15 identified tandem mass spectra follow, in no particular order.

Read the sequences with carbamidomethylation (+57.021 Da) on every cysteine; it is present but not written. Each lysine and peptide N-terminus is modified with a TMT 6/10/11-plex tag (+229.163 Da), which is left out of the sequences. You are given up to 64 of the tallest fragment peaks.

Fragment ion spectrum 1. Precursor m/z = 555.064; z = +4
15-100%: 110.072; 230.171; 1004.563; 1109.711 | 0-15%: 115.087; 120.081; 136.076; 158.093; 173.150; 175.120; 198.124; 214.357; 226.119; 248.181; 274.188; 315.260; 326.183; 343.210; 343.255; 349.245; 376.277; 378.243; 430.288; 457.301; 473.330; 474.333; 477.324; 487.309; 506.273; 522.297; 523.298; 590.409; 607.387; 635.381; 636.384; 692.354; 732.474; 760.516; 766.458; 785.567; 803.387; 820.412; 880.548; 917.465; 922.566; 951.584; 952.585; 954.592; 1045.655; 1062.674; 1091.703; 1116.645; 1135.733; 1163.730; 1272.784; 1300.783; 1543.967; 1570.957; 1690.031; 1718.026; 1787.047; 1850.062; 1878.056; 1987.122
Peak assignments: 230.171: whole tag | 110.072: imm. H | 692.354: y5 | 343.210: y3 | 1272.784: a7 | 175.120: y1 | 120.081: imm. F | 1062.674: b5 | 457.301: b2 | 1163.730: b6 | 326.183: y3-NH3 | 917.465: y7 | 136.076: imm. Y | 1300.783: b7 | 1135.733: a6 | 820.412: y6 | 506.273: y4 | 803.387: y6-NH3 | 1045.655: b5-NH3 | 158.093: y1-NH3
Ranking:
- NLFTKTHPQWYPAR | confident
Modified residues: only the fixed ones; Chemical formula: C99[13C]8H159N25[15N]2O24; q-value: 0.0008; Protein match: Very-long-chain enoyl-CoA reductase (TECR, Q9NZ01); Species: Homo sapiens

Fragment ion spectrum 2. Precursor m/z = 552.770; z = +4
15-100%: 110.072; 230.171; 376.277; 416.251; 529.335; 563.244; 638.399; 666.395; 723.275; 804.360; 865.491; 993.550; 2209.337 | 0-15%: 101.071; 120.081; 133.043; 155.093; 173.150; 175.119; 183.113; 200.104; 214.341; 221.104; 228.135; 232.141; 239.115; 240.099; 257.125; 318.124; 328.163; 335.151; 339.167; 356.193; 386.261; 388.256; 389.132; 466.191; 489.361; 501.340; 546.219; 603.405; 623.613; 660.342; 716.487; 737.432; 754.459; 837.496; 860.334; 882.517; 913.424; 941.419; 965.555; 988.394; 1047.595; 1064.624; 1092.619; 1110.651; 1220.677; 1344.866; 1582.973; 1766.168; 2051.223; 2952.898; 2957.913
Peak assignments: 110.072: imm. H | 563.244: y4 | 230.171: whole tag | 993.550: b6 | 666.395: b3 | 529.335: b2 | 638.399: a3 | 865.491: b5 | 416.251: b1 | 723.275: y5 | 1092.619: b7 | 101.071: imm. Q | 737.432: b4 | 175.119: y1 | 133.043: imm. C(cam) | 318.124: y2-NH3 | 860.334: y6 | 965.555: a6 | 546.219: y4-NH3 | 837.496: a5 | 200.104: int AQ | 1220.677: b8 | 1064.624: a7 | 501.340: a2 | 466.191: y3 | 389.132: int CPM | 228.135: int QV | 388.256: a1 | 257.125: int QQ | 335.151: y2 | 328.163: int AQQ | 356.193: int QQV | 988.394: y7
Ranking:
- WLHAQQVQQHCPMCR | confident
Modified residues: only the fixed ones; Chemical formula: C91[13C]4H147N30[15N]O24S3; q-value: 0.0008; Protein match: Anaphase-promoting complex subunit 11 (ANAPC11, Q9NYG5); Species: Homo sapiens

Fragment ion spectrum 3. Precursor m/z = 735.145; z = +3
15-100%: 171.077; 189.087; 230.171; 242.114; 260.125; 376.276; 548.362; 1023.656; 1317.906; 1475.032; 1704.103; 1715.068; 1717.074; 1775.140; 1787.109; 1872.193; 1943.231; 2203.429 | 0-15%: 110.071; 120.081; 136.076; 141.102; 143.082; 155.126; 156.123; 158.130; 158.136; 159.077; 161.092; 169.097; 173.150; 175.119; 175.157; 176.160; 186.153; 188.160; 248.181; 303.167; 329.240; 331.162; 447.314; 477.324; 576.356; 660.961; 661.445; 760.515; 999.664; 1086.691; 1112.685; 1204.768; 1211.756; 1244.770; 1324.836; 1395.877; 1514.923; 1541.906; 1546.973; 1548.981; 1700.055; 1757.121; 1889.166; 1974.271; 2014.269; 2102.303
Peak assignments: 2203.429: parent | 230.171: whole tag | 376.276: y1 | 1086.691: b6 | 447.314: y2 | 576.356: y3 | 329.240: b1 | 999.664: b5 | 1757.121: b10 | 1204.768: y7
Ranking:
- VKALESALKEAK | probable
Modified residues: only the fixed ones; Chemical formula: C89[13C]16H183N19[15N]4O26; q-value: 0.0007

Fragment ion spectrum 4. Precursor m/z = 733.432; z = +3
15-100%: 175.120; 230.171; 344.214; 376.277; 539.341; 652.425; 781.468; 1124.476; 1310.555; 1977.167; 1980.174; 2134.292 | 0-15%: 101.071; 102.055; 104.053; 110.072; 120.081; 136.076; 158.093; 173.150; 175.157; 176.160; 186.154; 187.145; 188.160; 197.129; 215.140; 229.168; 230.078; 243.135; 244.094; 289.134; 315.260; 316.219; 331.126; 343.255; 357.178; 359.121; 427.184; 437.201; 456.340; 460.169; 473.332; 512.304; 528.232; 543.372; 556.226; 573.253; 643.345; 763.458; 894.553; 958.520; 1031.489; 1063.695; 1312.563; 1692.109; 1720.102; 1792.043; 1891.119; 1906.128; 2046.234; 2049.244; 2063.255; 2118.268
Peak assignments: 230.171: whole tag | 343.255: b1 | 315.260: a1 | 1692.109: a9 | 136.076: imm. Y | 104.053: imm. M | 1063.695: b5 | 456.340: b2 | 1792.043: y12-CH4SO | 1720.102: b9 | 102.055: imm. E | 543.372: b3 | 101.071: imm. Q | 958.520: y7-CH4SO
Ranking:
- ILSYKIGKEM(+15.99)QNA | probable
Modified residues: oxidation on M10; Chemical formula: C90[13C]12H171N20[15N]3O27S; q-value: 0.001

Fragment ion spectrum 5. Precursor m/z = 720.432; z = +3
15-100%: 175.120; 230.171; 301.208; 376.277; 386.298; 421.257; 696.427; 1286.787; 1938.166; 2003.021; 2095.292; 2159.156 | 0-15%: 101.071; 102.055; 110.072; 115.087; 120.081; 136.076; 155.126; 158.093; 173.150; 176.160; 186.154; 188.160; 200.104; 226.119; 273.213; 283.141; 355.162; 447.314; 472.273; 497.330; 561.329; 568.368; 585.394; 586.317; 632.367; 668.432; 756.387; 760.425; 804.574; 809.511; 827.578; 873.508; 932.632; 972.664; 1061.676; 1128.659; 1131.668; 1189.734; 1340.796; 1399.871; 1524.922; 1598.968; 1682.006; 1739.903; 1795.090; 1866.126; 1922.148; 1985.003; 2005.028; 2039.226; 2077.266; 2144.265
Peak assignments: 230.171: whole tag | 1286.787: y7 | 386.298: a2 | 301.208: b1 | 696.427: b5-CH4SO | 376.277: y1 | 809.511: b6-CH4SO | 273.213: a1 | 447.314: y2 | 561.329: b3 | 932.632: y4 | 568.368: b4-CH4SO | 1399.871: y8 | 497.330: b3-CH4SO | 1061.676: y5 | 760.425: b5 | 804.574: y3 | 1682.006: y11-CH4SO | 101.071: imm. Q | 632.367: b4 | 1598.968: y10 | 873.508: b6 | 1795.090: y12-CH4SO | 102.055: imm. E | 355.162: int PQE | 1189.734: y6
Ranking:
- AIM(+15.99)AQLPQEQKAK | confident
Modified residues: oxidation on M3; Chemical formula: C87[13C]12H170N21[15N]3O26S; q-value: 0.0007; Protein match: Catenin alpha-1 (CTNNA1, P35221); Species: Homo sapiens

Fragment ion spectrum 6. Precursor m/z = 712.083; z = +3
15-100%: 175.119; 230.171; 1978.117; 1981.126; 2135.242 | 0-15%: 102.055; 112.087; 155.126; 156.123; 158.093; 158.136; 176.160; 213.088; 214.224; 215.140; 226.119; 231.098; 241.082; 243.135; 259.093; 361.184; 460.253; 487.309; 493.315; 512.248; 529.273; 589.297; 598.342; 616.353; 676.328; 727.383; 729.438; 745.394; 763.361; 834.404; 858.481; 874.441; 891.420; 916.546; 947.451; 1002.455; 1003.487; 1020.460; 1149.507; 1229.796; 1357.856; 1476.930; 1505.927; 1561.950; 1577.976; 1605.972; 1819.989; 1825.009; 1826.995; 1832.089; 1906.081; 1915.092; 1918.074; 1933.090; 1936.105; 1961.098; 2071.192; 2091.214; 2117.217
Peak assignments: 175.119: y1 | 230.171: whole tag | 102.055: imm. E | 1605.972: b9 | 529.273: y4 | 1577.976: a9 | 1229.796: b5 | 158.093: y1-NH3 | 512.248: y4-NH3 | 1357.856: b7 | 112.087: imm. R-NH3
Ranking:
- GNKKNAGFTPQER | probable
Modified residues: only the fixed ones; Chemical formula: C85[13C]12H159N24[15N]3O26; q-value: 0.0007; Protein match: DNA repair nuclease/redox regulator APEX1 (APEX1, P27695); Species: Homo sapiens

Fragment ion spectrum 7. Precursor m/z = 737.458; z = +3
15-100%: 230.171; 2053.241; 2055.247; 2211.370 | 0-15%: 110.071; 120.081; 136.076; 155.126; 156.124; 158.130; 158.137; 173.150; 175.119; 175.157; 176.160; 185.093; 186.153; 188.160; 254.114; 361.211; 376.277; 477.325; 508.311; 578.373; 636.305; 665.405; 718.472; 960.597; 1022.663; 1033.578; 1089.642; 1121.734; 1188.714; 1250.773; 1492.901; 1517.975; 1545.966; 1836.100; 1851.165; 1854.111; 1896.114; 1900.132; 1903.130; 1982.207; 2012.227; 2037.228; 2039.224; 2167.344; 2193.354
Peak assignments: 230.171: whole tag | 376.277: y1 | 1089.642: b5 | 1121.734: y6 | 665.405: y4 | 1545.966: b7 | 1022.663: y5 | 718.472: b2 | 1250.773: y7 | 361.211: b1 | 960.597: b4 | 477.325: y2 | 578.373: y3 | 1188.714: b6 | 1517.975: a7 | 1492.901: y9
Ranking:
- MKIEEVKSTTK | probable
Modified residues: only the fixed ones; Chemical formula: C87[13C]16H180N18[15N]4O27S; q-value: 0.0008; Protein match: RuvB-like 1 (RUVBL1, Q9Y265); Species: Homo sapiens

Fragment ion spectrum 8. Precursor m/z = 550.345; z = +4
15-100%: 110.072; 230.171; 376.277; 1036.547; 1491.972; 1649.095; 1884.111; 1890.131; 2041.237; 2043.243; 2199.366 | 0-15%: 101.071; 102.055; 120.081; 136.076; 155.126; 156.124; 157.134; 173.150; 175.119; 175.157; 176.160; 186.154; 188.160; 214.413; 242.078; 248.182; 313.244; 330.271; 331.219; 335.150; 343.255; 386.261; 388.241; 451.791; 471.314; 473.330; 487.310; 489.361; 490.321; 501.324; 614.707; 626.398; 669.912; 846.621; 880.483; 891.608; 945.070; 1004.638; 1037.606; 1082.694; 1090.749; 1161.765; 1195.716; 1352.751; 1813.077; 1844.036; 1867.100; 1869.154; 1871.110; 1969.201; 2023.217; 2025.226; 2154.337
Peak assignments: 230.171: whole tag | 376.277: y1 | 120.081: imm. F | 1161.765: y6 | 1037.606: b5 | 489.361: y2 | 331.219: b1 | 102.055: imm. E | 846.621: y3 | 1352.751: b8
Ranking:
- TFSKDSVEKLK | probable
Modified residues: only the fixed ones; Chemical formula: C89[13C]16H176N18[15N]4O27; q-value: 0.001; Protein match: Centrosomal protein of 128 kDa (CEP128, Q6ZU80); Species: Homo sapiens

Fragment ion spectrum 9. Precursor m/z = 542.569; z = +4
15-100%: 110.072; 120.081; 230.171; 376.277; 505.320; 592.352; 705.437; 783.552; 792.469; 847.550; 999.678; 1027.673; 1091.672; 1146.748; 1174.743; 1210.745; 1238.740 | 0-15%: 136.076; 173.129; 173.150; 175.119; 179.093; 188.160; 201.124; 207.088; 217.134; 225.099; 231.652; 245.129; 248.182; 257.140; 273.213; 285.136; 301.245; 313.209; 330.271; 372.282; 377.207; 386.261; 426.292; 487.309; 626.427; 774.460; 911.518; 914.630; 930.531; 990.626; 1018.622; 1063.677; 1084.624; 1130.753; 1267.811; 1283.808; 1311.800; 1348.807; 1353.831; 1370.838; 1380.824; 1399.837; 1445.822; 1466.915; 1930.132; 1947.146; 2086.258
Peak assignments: 110.072: imm. H | 1174.743: b6-CH4SO | 592.352: y3 | 1027.673: b5-CH4SO | 230.171: whole tag | 1238.740: b6 | 1091.672: b5 | 376.277: y1 | 783.552: b3-CH4SO | 120.081: imm. F | 847.550: b3 | 792.469: y5 | 1210.745: a6 | 705.437: y4 | 505.320: y2 | 173.129: int SL-CO | 1311.800: b7-CH4SO | 1063.677: a5 | 217.134: int PF-CO | 911.518: y6-H2O | 225.099: int HS | 377.207: b1 | 201.124: int SL | 487.309: y2-H2O | 257.140: int FH-CO | 774.460: y5-H2O | 207.088: int HS-H2O | 245.129: int PF | 285.136: int FH | 426.292: b2-CH4SO
Ranking:
- M(+15.99)IKPFFHSLSEK | confident
Modified residues: oxidation on M1; Chemical formula: C93[13C]12H166N19[15N]3O24S; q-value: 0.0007; Protein match: Thioredoxin (TXN, P10599); Species: Homo sapiens

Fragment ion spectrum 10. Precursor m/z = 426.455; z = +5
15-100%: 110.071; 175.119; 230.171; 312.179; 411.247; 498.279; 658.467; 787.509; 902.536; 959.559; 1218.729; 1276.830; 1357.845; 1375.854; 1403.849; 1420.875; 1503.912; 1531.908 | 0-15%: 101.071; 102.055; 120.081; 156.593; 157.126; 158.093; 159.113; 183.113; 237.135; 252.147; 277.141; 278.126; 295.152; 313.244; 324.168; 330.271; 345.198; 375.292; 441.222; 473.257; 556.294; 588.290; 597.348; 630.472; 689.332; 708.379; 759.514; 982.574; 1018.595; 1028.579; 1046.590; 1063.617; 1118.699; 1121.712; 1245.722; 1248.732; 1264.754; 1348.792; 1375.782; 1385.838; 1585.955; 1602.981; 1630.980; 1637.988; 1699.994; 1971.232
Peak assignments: 1375.854: a7 | 1403.849: b7 | 230.171: whole tag | 902.536: b4 | 1503.912: a8 | 498.279: y4 | 1531.908: b8 | 175.119: y1 | 959.559: b5 | 312.179: y2 | 787.509: b3 | 658.467: b2 | 110.071: imm. H | 411.247: y3 | 597.348: y5 | 295.152: y2-NH3 | 101.071: imm. Q | 1602.981: a9 | 1385.838: b7-H2O | 1046.590: b6 | 630.472: a2 | 759.514: a3 | 1018.595: a6 | 156.593: y2++ | 1028.579: b6-H2O | 158.093: y1-NH3 | 1630.980: b9 | 1699.994: b10-H2O | 708.379: y6-NH3 | 102.055: imm. E | 237.135: int VH | 324.168: int SVH
Ranking:
- AKEDGSKQVSVHR | confident
Modified residues: only the fixed ones; Chemical formula: C83[13C]12H161N24[15N]3O27; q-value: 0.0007; Protein match: Mitochondrial import inner membrane translocase subunit Tim21 (TIMM21, Q9BVV7); Species: Homo sapiens

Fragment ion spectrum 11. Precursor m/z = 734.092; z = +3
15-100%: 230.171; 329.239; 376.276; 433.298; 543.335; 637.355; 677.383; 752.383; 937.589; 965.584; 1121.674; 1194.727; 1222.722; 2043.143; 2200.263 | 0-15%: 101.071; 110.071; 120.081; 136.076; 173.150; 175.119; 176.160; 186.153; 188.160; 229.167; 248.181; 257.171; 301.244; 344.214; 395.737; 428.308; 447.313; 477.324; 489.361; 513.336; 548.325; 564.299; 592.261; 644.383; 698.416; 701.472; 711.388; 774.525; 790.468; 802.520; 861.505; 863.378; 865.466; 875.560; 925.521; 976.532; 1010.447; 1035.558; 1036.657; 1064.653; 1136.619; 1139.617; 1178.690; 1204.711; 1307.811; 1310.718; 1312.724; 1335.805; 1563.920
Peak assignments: 230.171: whole tag | 2200.263: parent | 376.276: y1 | 1222.722: b7 | 965.584: b4 | 1121.674: b6 | 637.355: y3 | 937.589: a4 | 1194.727: a7 | 752.383: y4 | 1064.653: b5 | 802.520: b3 | 865.466: y5 | 477.324: y2 | 1335.805: b8 | 1036.657: a5 | 1563.920: b10 | 1204.711: b7-H2O | 136.076: imm. Y | 1136.619: y8 | 774.525: a3 | 344.214: b1 | 1307.811: a8 | 701.472: b2
Ranking:
- NKTYVGTLLDCTK | confident
Modified residues: only the fixed ones; Chemical formula: C89[13C]12H169N20[15N]3O28S; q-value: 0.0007; Protein match: Zinc finger protein 608 (ZNF608, Q9ULD9); Species: Homo sapiens

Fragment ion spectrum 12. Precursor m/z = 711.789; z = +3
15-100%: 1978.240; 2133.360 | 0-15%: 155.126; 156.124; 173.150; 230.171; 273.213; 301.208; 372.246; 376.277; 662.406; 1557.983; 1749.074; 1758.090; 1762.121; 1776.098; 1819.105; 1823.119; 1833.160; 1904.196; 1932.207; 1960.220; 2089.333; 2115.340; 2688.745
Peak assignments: 2133.360: parent | 230.171: whole tag | 1833.160: y12 | 376.277: y1 | 301.208: b1 | 1762.121: y11 | 1758.090: b12 | 273.213: a1 | 662.406: y4 | 372.246: b2
Ranking:
- AAGAGKVTKSAQK | probable
Modified residues: only the fixed ones; Chemical formula: C83[13C]16H173N21[15N]4O25; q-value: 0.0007

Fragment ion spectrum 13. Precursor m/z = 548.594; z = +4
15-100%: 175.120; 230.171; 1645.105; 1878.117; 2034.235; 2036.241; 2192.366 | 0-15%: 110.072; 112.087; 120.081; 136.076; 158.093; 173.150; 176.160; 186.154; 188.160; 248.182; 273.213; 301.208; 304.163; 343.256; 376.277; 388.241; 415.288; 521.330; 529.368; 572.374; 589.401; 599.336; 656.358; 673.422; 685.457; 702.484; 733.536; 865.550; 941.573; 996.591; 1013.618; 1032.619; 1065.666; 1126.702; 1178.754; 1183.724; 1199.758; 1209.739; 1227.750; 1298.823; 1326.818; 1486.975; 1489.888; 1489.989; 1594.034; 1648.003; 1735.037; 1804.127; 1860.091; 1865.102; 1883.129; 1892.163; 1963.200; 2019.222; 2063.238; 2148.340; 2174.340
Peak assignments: 230.171: whole tag | 175.120: y1 | 1227.750: b8 | 1013.618: b6 | 1804.127: y12 | 136.076: imm. Y | 1326.818: b9 | 388.241: b2 | 572.374: y3-NH3 | 301.208: b1 | 1126.702: b7 | 1065.666: y7 | 1209.739: b8-H2O | 1489.888: b10 | 273.213: a1 | 685.457: y4-NH3 | 1298.823: a9 | 1178.754: y8 | 112.087: imm. R-NH3 | 702.484: y4 | 865.550: y5 | 996.591: b6-NH3 | 599.336: b4 | 656.358: b5 | 158.093: y1-NH3 | 1199.758: a8 | 589.401: y3
Ranking:
- ASPNGKLTVYLGKR | confident
Modified residues: only the fixed ones; Chemical formula: C91[13C]12H174N23[15N]3O25; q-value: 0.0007; Protein match: Beta-arrestin-1 (ARRB1, P49407); Species: Homo sapiens

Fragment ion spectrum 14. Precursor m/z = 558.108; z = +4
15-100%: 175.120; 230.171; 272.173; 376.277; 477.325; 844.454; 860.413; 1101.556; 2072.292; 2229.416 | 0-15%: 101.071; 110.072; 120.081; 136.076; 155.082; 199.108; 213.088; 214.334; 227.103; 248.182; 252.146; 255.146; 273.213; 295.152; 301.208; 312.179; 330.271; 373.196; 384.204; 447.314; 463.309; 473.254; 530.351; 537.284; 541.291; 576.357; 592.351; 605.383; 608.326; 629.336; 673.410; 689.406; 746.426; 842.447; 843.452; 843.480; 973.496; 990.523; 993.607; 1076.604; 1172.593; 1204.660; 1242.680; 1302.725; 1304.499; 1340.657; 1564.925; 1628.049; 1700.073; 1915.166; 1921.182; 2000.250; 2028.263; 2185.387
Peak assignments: 2229.416: parent | 230.171: whole tag | 376.277: y1 | 301.208: b1 | 1628.049: y10 | 273.213: a1 | 530.351: y3 | 1700.073: b11
Ranking:
- AVTTPGKKGATPGK | probable
Modified residues: only the fixed ones; Chemical formula: C89[13C]16H181N21[15N]4O26; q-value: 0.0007; Protein match: Nucleolin (NCL, P19338); Species: Homo sapiens

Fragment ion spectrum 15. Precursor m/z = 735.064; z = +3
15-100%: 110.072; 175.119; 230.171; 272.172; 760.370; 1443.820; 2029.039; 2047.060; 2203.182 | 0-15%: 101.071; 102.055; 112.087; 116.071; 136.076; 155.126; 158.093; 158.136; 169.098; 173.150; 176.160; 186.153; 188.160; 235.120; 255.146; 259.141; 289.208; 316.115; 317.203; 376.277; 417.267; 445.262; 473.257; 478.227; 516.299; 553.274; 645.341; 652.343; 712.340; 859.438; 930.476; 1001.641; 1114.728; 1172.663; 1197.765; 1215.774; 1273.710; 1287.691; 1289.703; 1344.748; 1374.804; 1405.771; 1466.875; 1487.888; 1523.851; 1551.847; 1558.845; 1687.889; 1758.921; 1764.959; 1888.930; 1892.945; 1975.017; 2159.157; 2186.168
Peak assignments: 2203.182: parent | 230.171: whole tag | 760.370: b5 | 175.119: y1 | 1443.820: y10 | 136.076: imm. Y | 445.262: b2 | 1551.847: b10 | 1344.748: y9 | 317.203: b1 | 859.438: b6 | 1764.959: b12 | 516.299: b3 | 645.341: b4 | 1273.710: y8 | 930.476: b7 | 158.093: y1-NH3 | 1172.663: y7 | 1558.845: y11 | 259.141: y2-NH3 | 553.274: y4 | 1758.921: y13 | 102.055: imm. E | 112.087: imm. R-NH3 | 101.071: imm. Q | 289.208: a1 | 478.227: int VNYT | 652.343: y5 | 417.267: a2 | 1523.851: a10 | 1687.889: y12 | 316.115: int AED
Ranking:
- SQAEDVATYKVNYTR | confident
Modified residues: only the fixed ones; Chemical formula: C91[13C]8H157N23[15N]2O31; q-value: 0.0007; Protein match: Histone acetyltransferase KAT2A (KAT2A, Q92830); Species: Homo sapiens

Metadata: In terms of species, the sample is from Homo sapiens. Digestion enzyme: trypsin. The measurements were made on Q Exactive HF-X. Fragment peaks have been charge-reduced to 1+ wherever their charge could be determined.